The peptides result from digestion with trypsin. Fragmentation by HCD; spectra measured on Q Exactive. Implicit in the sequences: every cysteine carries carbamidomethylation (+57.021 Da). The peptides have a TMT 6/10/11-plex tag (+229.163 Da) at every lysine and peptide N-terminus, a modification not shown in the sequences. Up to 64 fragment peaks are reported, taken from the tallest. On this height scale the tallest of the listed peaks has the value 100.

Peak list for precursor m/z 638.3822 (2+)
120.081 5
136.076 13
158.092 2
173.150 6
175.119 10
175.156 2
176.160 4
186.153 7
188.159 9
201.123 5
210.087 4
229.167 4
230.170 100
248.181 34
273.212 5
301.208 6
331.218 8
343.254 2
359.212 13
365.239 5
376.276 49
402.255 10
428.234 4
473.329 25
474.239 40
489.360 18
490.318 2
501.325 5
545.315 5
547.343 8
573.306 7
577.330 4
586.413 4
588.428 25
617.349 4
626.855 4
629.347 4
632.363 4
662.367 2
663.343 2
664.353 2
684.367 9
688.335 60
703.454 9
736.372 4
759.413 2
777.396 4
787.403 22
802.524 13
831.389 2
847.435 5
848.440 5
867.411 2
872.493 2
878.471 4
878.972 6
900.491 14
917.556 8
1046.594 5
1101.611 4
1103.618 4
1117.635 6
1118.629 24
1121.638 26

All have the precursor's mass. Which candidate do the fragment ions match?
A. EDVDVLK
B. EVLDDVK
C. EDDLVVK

Answer A: EDVDVLK. Matches among the b and y ions: 12 for A, 4 for B and 6 for C.

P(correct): 99%
Peak labels:
ion	m/z
cleaved tag	230.170
b4	688.335
y1	376.276
b2	474.239
y3	588.428
b5	787.403
y2	489.360
b6	900.491
y5	802.524
b1	359.212
y4	703.454
a1	331.218
y6	917.556
b3	573.306
a3	545.315
a6	872.493
a5	759.413